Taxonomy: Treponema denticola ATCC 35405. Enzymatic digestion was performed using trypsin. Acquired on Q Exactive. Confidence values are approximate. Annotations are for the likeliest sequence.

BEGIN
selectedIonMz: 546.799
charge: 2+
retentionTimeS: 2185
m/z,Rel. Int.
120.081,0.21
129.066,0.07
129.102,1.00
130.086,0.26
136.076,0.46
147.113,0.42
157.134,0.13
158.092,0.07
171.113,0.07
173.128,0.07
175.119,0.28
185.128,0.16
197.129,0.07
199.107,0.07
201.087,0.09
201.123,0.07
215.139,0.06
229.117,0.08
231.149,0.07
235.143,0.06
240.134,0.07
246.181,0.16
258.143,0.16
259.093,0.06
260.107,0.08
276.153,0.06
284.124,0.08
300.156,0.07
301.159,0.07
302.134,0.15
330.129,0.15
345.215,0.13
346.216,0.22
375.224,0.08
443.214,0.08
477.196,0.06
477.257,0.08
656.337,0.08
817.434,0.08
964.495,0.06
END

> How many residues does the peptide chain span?
9 residues.

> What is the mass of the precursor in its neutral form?
Applying (m/z − 1.00728) × 2 yields 1091.583 Da.

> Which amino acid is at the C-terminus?
Lysine, written K.

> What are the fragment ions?
y1+ +K = 147.113 | y2+ +Q(+0.98) = 276.153 | y3+ +V = 375.224 | y8+ = 964.495 | b7+ = 817.434 | y1-H2O+ = 129.102 | y1-NH3+ = 130.086 | y2-H2O+ = 258.143 | int. AEE = 330.129 | int. AEEI = 443.214 | int. FAEE = 477.196 | F immonium = 120.081

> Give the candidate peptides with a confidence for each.
KFAEEIVQ(+0.98)K, probability 99%